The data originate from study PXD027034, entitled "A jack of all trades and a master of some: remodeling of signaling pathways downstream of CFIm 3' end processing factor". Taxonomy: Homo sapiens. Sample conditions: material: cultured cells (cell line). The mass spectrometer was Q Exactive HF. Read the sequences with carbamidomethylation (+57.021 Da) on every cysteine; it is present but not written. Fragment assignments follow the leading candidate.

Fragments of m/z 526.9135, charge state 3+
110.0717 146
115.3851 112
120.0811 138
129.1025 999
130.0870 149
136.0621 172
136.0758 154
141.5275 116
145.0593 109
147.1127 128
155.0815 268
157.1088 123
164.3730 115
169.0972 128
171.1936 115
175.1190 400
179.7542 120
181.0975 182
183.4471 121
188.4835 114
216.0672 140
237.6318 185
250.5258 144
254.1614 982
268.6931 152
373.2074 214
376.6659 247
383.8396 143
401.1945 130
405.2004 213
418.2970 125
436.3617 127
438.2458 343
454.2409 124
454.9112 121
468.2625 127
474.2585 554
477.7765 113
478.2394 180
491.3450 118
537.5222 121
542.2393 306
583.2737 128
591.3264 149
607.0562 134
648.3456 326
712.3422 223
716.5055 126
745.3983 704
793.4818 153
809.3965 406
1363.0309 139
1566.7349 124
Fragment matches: 175.1190 y1 | 542.2393 y4 | 712.3422 y6 | 809.3965 y7 | 405.2004 y7^2 | 254.1614 b2 | 157.1088 y1-H2O | 478.2394 y4-CH4SO | 591.3264 y5-CH4SO | 648.3456 y6-CH4SO | 745.3983 y7-CH4SO | 373.2074 b3-H2O | 474.2585 b4-H3PO4 | 237.6318 b4-H3PO4^2 | 376.6659 b6-H2O^2 | 110.0717 imm(H) | 136.0758 imm(Y)
Candidates: {"RPHT(+79.97)PTPGIYM(+15.99)GR": 0.95}
Chemical formula: C65H104N21O21PS
Monoisotopic mass: 1577.7174 Da
Error: +0.8 ppm
Backbone bonds with an ion: 5 of 12
Residues the ladder does not order: R1-P2, H3-T6, G8-I9, Y10-G12